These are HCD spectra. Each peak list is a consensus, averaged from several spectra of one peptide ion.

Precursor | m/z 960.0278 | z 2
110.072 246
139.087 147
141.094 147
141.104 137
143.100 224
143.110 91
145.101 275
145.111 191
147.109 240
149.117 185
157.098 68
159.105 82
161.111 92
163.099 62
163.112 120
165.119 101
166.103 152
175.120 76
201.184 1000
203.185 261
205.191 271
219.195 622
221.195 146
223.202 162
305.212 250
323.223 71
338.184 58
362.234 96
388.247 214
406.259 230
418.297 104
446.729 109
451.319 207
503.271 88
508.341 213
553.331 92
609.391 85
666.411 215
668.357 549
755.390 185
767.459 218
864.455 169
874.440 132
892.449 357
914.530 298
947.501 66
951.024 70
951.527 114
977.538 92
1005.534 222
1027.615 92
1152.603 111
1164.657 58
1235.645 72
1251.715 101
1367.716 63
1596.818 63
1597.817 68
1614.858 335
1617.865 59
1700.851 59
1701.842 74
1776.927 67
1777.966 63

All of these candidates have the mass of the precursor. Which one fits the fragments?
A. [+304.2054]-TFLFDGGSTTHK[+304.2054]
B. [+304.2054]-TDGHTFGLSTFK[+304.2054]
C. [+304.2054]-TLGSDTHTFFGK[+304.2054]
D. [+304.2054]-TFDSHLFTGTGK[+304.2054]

D, which is [+304.2054]-TFDSHLFTGTGK[+304.2054]. For the b and y ions, the match counts are 4 for A, 2 for B, 3 for C and 15 for D.

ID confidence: 0.99
Peaks accounted for:
110.072	immonium H
305.212	whole tag
338.184	internal-SHL
406.259	b1
451.319	y1
503.271	b6(2+)
508.341	y2
553.331	b2
609.391	y3
666.411	y4
668.357	b3
755.390	b4
767.459	y5
864.455	a5
874.440	b5-H2O
892.449	b5
914.530	y6
951.024	prec-H2O(2+)
951.527	prec-H2O(2+) isotope
977.538	a6
1005.534	b6
1027.615	y7
1152.603	b7
1235.645	b8-H2O